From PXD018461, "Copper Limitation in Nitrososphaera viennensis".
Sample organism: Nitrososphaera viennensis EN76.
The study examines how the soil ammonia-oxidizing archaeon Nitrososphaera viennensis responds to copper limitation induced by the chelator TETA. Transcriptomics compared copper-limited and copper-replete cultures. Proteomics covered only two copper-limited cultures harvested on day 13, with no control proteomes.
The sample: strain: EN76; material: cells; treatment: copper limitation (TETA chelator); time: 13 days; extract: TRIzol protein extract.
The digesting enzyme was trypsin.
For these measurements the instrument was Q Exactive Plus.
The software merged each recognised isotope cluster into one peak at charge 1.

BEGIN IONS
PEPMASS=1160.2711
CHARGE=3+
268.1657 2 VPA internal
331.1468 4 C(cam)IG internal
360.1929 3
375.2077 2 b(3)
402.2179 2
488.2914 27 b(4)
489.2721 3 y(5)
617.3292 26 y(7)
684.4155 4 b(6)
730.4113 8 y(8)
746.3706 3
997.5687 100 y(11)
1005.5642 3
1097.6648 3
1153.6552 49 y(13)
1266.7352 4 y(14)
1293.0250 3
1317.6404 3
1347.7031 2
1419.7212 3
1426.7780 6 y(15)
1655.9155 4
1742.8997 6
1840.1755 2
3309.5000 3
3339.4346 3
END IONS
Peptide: KM(ox)VIPVSAYLDGQYGVSDLC(cam)IGVPAVIGAGGVEK 90%
PTMs: oxidation on M2 and carbamidomethylation on C20; Monoisotopic mass: 3477.7888 Da; Mass error: +0.8 ppm; Intensity explained: 84%; Cleavages seen: 10 of 33; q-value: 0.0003; Protein: Malate dehydrogenase (mdh, A0A060HG74); Residues: 241-274; Taxon: Nitrososphaera viennensis; Observed mass: 3477.791 Da